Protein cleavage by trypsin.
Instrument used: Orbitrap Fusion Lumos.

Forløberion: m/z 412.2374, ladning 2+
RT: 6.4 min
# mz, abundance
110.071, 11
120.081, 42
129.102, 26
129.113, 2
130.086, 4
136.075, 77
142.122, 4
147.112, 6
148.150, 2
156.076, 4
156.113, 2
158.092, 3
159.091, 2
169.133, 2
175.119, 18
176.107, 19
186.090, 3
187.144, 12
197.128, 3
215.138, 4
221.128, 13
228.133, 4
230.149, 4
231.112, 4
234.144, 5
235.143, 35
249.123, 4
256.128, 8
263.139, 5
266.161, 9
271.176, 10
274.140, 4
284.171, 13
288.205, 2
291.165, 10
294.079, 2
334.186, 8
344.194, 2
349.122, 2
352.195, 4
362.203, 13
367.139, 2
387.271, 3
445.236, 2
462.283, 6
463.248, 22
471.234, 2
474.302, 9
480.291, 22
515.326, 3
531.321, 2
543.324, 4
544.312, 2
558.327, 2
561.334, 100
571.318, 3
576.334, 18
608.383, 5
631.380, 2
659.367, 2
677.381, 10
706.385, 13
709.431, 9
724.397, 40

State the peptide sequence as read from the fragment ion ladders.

From precursor m/z 412.2374 and charge 2+, the neutral mass comes to 822.460 Da.

For the y series, read from the C-terminus and start from water plus a proton (19.018):
y1 175.119: +156.101 = R
y2 288.205: +113.086 = L/I
y3 387.271: +99.066 = V
y4 474.302: +87.031 = S
y5 561.334: +87.032 = S
y6 724.397: +163.063 = Y
Delta mass, final y ion to intact peptide (MH+): 99.07 = V

The matched peptide reads VYSSVLR and has a calculated mass of 822.460 Da. These steps cannot tell L from I.

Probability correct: 0.99
Assigned peaks:
mz,ion
129.11,immonium R
136.08,immonium Y
158.09,y1-NH3
175.12,y1
235.14,a2
256.13,int. SSV-H2O
263.14,b2
271.18,y2-NH3
274.14,int. SSV
288.21,y2
387.27,y3
474.30,y4
543.32,y5-H2O
544.31,y5-NH3
561.33,y5
706.39,y6-H2O
724.40,y6
Likely co-fragmented peptide: FTITAGSK (2+, m/z 412.73): y1 147.11, y2 234.14, b2 249.12, y3 291.17, y4 362.20, y5 463.25, y6 576.33, y7 677.38